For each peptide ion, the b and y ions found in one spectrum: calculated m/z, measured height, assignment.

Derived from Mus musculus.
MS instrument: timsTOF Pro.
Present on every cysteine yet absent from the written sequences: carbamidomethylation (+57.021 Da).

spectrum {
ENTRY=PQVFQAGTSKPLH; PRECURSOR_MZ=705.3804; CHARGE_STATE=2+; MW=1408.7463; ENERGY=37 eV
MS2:
325.187|64 <b3>
366.214|93 <y3>
472.255|100 <b4>
494.309|48 <y4>
581.341|62 <y5>
600.314|96 <b5>
671.351|68 <b6>
682.388|12 <y6>
728.373|37 <b7>
739.410|100 <y7>
810.447|89 <y8>
916.452|28 <b9>
938.505|67 <y9>
1044.547|12 <b10>
1085.574|52 <y10>
}

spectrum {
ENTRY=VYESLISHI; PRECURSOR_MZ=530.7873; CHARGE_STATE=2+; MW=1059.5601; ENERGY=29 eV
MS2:
356.193|95 <y3>
392.182|23 <b3>
469.277|26 <y4>
479.214|18 <b4>
582.361|58 <y5>
592.298|11 <b5>
669.393|87 <y6>
705.382|22 <b6>
798.436|100 <y7>
929.473|9 <b8>
961.499|39 <y8>
}

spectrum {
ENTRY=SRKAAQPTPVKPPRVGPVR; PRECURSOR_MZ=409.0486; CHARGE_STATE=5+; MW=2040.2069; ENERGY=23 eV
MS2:
321.688|69 <b6^2+>
390.746|73 <y7^2+>
420.738|93 <b8^2+>
439.272|100 <y8^2+>
469.264|75 <b9^2+>
503.319|64 <y9^2+>
552.854|47 <y10^2+>
601.380|44 <y11^2+>
642.368|98 <b6>
651.904|72 <y12^2+>
780.484|63 <y7>
840.469|65 <b8>
877.537|43 <y8>
}

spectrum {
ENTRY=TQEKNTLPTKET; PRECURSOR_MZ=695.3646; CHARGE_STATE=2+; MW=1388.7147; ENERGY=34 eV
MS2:
377.203|58 <y3>
478.251|47 <y4>
575.304|100 <y5>
601.294|49 <b5>
688.388|70 <y6>
702.342|26 <b6>
789.435|35 <y7>
815.426|25 <b7>
903.478|16 <y8>
912.479|43 <b8>
1013.526|64 <b9>
1031.573|21 <y9>
}

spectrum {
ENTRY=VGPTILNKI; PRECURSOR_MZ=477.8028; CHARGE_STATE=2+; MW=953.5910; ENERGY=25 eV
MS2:
355.198|19 <b4>
374.240|31 <y3>
468.282|16 <b5>
487.324|90 <y4>
581.366|16 <b6>
600.408|74 <y5>
695.409|11 <b7>
701.456|99 <y6>
798.508|49 <y7>
823.504|28 <b8>
855.530|100 <y8>
}

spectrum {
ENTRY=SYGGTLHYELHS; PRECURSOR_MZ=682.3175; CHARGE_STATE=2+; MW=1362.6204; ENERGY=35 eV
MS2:
356.193|61 <y3>
365.146|41 <b4>
466.193|100 <b5>
485.235|91 <y4>
579.277|84 <b6>
648.299|73 <y5>
716.336|56 <b7>
785.358|80 <y6>
898.442|44 <y7>
999.489|31 <y8>
1008.442|36 <b9>
1056.511|54 <y9>
}

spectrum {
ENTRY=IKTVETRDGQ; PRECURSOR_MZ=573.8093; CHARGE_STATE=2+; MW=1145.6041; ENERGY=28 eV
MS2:
343.234|20 <b3>
442.302|5 <b4>
475.226|12 <y4>
571.345|10 <b5>
576.274|43 <y5>
672.393|22 <b6>
705.316|60 <y6>
804.385|55 <y7>
828.494|15 <b7>
905.432|100 <y8>
943.521|9 <b8>
1033.527|21 <y9>
}

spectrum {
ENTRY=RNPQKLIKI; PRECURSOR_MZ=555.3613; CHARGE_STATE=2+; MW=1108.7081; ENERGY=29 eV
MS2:
373.281|74 <y3>
486.365|42 <y4>
496.263|74 <b4>
614.460|24 <y5>
624.358|100 <b5>
737.442|73 <b6>
839.571|46 <y7>
850.526|64 <b7>
}

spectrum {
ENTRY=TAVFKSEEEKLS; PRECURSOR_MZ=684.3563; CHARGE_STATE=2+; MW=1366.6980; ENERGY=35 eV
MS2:
347.229|100 <y3>
419.229|66 <b4>
605.314|55 <y5>
634.356|30 <b6>
763.398|82 <b7>
821.389|86 <y7>
892.441|45 <b8>
949.484|26 <y8>
1021.484|66 <b9>
1096.552|28 <y9>
}

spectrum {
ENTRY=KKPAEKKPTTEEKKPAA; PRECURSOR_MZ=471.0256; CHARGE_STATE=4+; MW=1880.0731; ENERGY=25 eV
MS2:
322.192|60 <y6^2+>
354.250|26 <b3>
386.240|100 <y4>
405.763|55 <b7^2+>
425.287|32 <b4>
437.237|40 <y8^2+>
487.761|71 <y9^2+>
514.335|28 <y5>
536.288|83 <y10^2+>
554.330|51 <b5>
555.338|8 <b10^2+>
600.335|40 <y11^2+>
619.859|59 <b11^2+>
643.377|69 <y6>
664.383|17 <y12^2+>
682.425|68 <b6>
684.380|55 <b12^2+>
764.422|38 <y14^2+>
772.420|56 <y7>
812.949|38 <y15^2+>
873.468|49 <y8>
974.515|42 <y9>
1071.568|64 <y10>
}

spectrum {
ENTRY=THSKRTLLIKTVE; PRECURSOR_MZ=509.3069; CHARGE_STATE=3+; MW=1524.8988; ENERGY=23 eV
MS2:
348.177|26 <y3>
356.198|45 <b6^2+>
412.741|46 <b7^2+>
469.283|43 <b8^2+>
525.825|56 <b9^2+>
536.840|88 <y9^2+>
589.356|24 <y5>
589.872|35 <b10^2+>
600.887|33 <y10^2+>
610.342|38 <b5>
640.396|66 <b11^2+>
644.403|100 <y11^2+>
689.930|35 <b12^2+>
702.440|32 <y6>
711.390|30 <b6>
815.524|27 <y7>
937.558|29 <b8>
1050.642|17 <b9>
}

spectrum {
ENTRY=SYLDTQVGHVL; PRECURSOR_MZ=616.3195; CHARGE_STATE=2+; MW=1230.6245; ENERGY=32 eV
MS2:
364.187|56 <b3>
368.229|51 <y3>
425.251|54 <y4>
479.214|63 <b4>
524.319|41 <y5>
652.378|50 <y6>
708.320|33 <b6>
753.425|68 <y7>
807.388|44 <b7>
868.452|100 <y8>
981.536|100 <y9>
}